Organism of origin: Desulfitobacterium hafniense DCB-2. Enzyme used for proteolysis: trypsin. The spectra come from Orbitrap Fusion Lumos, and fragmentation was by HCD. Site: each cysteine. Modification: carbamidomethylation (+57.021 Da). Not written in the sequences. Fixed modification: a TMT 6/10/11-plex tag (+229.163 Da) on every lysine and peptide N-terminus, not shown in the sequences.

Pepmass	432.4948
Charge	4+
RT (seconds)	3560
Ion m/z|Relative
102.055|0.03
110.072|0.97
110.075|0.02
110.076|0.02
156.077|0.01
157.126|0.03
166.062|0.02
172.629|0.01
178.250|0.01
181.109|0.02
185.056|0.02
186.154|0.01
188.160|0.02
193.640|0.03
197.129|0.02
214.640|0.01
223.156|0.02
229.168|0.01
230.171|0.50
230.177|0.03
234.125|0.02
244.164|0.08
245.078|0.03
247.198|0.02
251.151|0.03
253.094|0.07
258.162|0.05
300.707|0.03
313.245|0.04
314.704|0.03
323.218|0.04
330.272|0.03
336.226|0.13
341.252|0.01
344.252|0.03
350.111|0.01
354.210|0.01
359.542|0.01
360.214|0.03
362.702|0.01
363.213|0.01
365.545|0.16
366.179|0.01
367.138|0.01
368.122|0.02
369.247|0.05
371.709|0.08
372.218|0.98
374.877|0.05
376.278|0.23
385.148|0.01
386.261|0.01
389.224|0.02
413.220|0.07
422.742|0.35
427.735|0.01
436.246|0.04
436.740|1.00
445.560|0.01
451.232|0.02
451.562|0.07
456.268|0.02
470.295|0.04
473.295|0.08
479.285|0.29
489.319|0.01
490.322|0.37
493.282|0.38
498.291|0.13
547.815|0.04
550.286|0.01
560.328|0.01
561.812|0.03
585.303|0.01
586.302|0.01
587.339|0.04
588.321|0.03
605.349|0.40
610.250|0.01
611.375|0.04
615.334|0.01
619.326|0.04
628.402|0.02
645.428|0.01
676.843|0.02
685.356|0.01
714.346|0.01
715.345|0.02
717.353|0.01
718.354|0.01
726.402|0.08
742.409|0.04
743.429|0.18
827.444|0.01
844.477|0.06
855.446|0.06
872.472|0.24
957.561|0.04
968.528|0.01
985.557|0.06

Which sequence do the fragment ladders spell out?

Precursor record: m/z 432.4948 | charge 4+ | neutral mass 1725.950 Da.

Reading from the C-terminal end, the y series starts at water plus a proton (19.018):
y1 376.278: +357.260 = K(+229.16)
y2 490.322: +114.044 = N
y3 605.349: +115.027 = D
y4 742.409: +137.060 = H
Final y -> MH+: 984.55 = residues left unassigned

b ladder from the N-terminus, baseline proton = 1.007:
b 628.402: +627.395 = residues left unassigned
b 743.429: +115.027 = D
b 872.472: +129.043 = E
b 985.557: +113.085 = L/I

So far the sequence reads <627.395>DELHDNK, with masses in place of the unread parts. Read L as L or I.

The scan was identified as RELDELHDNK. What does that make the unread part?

The gap of 627.395 is (+229.16)-REL, calculated 627.391.
The peptide's calculated mass is 1725.942 Da.

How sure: confident
Ions assigned: {"376.278": "y1", "490.322": "y2", "605.349": "y3", "742.409": "y4", "371.709": "y4(2+)", "550.286": "y7(2+)", "193.640": "b1(2+)", "258.162": "b2(2+)", "628.402": "b3", "314.704": "b3(2+)", "743.429": "b4", "372.218": "b4(2+)", "872.472": "b5", "436.740": "b5(2+)", "985.557": "b6", "493.282": "b6(2+)", "561.812": "b7(2+)", "374.877": "b7(3+)", "619.326": "b8(2+)", "413.220": "b8(3+)", "451.232": "b9(3+)", "473.295": "y2-NH3", "587.339": "y3-H2O", "588.321": "y3-NH3", "362.702": "y4-H2O(2+)", "498.291": "b2-NH3", "611.375": "b3-NH3", "726.402": "b4-NH3", "363.213": "b4-H2O(2+)", "855.446": "b5-NH3", "427.735": "b5-H2O(2+)", "968.528": "b6-NH3", "844.477": "a5", "957.561": "a6", "223.156": "internal LH-CO", "245.078": "internal DE", "251.151": "internal LH", "253.094": "internal HD", "366.179": "internal LHD", "367.138": "internal HDN", "102.055": "E immonium", "110.072": "H immonium", "230.171": "cleaved tag"}